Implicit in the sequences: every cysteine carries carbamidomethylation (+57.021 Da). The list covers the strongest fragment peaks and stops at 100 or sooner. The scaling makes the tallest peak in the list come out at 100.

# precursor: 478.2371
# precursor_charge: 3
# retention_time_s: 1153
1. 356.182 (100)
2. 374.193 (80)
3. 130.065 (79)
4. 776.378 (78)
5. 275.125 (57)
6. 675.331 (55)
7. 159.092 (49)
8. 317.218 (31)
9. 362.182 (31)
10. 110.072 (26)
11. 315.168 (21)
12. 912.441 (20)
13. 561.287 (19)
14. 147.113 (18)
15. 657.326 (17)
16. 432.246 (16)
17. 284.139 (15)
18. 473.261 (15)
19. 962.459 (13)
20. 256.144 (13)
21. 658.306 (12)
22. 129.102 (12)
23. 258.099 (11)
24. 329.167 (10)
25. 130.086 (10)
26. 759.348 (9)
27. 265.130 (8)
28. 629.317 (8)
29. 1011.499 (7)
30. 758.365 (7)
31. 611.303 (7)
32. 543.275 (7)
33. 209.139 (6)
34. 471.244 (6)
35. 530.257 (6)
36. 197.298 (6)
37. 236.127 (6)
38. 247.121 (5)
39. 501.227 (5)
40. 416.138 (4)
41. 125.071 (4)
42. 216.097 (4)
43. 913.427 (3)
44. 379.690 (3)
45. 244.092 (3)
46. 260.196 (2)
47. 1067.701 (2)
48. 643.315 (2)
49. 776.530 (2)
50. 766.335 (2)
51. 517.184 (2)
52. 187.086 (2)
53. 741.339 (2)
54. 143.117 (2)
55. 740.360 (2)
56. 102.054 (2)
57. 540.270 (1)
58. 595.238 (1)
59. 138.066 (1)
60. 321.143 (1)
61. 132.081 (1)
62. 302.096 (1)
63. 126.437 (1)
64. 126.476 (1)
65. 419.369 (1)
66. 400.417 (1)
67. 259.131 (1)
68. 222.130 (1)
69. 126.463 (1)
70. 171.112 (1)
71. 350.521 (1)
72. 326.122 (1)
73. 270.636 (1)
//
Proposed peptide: HHVPWTNEDGLK
Probability correct: 0.99
Mods: none
Calculated monoisotopic mass: 1431.6895 Da
Explained intensity: 73%
Cleavages seen: 10 of 11
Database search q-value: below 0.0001
Protein match: Uncharacterized protein (SMACR_01474, A0A8S8ZUC3)
Location: 67-78
Observed mass: 1431.689 Da
Order taken from the database: none
Assignments:
* 102.054 = immonium E
* 110.072 = immonium H
* 129.102 = y1-H2O
* 130.086 = y1-NH3
* 138.066 = b2^2
* 143.117 = GL-CO internal
* 147.113 = y1
* 159.092 = immonium W
* 171.112 = GL internal
* 216.097 = TN internal
* 236.127 = b4^2
* 244.092 = NE internal
* 256.144 = PW-CO internal
* 260.196 = y2
* 275.125 = b2
* 284.139 = PW internal
* 302.096 = EDG internal
* 317.218 = y3
* 329.167 = b5^2
* 356.182 = b3-H2O
* 374.193 = b3
* 379.690 = b6^2
* 416.138 = NEDG internal
* 432.246 = y4
* 471.244 = b4
* 501.227 = b8^2
* 530.257 = y9^2
* 543.275 = y5-H2O
* 561.287 = y5
* 657.326 = b5
* 658.306 = y6-NH3
* 675.331 = y6
* 740.360 = b6-H2O
* 758.365 = b6
* 759.348 = y7-NH3
* 776.378 = y7
* 962.459 = y8

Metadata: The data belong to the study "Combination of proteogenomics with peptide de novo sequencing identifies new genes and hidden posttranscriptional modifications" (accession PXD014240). Taxon: Sordaria macrospora. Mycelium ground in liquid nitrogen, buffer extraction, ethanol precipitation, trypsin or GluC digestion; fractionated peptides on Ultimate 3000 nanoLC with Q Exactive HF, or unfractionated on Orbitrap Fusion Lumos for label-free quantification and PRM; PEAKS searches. The protein sample was treated with trypsin for digestion.